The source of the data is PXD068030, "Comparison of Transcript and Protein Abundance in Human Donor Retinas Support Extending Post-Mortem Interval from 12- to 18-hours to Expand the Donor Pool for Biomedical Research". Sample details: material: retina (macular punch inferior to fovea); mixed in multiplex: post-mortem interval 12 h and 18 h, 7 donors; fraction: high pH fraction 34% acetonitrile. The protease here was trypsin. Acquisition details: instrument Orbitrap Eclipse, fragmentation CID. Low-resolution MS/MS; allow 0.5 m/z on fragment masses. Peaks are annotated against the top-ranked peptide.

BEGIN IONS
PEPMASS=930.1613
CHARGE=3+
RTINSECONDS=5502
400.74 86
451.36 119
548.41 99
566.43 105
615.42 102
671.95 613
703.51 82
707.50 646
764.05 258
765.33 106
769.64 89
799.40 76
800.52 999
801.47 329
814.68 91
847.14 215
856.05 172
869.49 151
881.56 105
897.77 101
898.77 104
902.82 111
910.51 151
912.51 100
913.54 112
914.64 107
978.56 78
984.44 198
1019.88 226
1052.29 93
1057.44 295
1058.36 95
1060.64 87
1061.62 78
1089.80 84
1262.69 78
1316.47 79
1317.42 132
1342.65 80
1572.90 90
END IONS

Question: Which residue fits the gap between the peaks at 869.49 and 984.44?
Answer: A difference of 114.95 is observed; it matches aspartate (D), residue mass 115.03.

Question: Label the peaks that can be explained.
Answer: 451.36: y1, 566.43: y2, 703.51: y3, 800.52: y4, 400.74: y4^2, 913.54: y5, 1060.64: y6, 1262.69: y8, 869.49: b5, 984.44: b6, 615.42: b8^2, 1342.65: b9, 671.95: b9^2, 707.50: b10^2, 764.05: b11^2, 814.68: b12^2, 548.41: y2-H2O, 856.05: b13-H2O^2, 801.47: y4+i

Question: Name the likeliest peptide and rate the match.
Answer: (+304.21)-FGC(+57.02)TVDMNIALTTFIPHDK(+304.21) - 99%